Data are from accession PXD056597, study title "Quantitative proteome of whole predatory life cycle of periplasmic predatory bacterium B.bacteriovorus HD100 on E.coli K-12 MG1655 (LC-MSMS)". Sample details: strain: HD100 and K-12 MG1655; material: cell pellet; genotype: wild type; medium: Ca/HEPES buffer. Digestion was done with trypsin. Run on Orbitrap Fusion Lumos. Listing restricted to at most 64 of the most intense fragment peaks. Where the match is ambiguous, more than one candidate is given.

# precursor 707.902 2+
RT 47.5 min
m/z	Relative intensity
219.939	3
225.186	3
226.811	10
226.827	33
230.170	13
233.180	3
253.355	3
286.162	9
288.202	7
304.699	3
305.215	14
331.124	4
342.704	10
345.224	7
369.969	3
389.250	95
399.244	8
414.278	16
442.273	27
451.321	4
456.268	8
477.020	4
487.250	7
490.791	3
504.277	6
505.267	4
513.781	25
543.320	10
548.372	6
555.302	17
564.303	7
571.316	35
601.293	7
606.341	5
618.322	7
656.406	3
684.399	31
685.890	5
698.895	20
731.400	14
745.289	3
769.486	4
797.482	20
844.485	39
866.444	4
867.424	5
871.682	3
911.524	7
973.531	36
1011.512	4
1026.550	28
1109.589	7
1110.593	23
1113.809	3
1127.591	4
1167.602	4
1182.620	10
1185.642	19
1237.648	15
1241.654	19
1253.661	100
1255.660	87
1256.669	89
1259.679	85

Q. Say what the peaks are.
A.
ion	m/z
y2	288.20
y3	389.25
y4	504.28
y5	618.32
y6	731.40
y7	844.49
y8	973.53
b1	442.27
b2	571.32
b3	684.40
b4	797.48
b4^2	399.24
b5	911.52
b5^2	456.27
b6	1026.55
b6^2	513.78
b7	1127.59
b7^2	564.30
y4-NH3	487.25
y5-NH3	601.29
b6-NH3^2	505.27
b7-H2O	1109.59
b7-H2O^2	555.30
a1	414.28
a2	543.32
a3	656.41
a4	769.49
p-H2O^2	698.90
internal NDT	331.12
tag ion	305.22

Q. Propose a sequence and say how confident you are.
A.
- (+304.21)-HELINDTIR, probability 0.99

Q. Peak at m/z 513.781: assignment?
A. Ion: b6^2. m/z: 513.781. Corresponds to the first 6 residues (HELIND), charge 2+.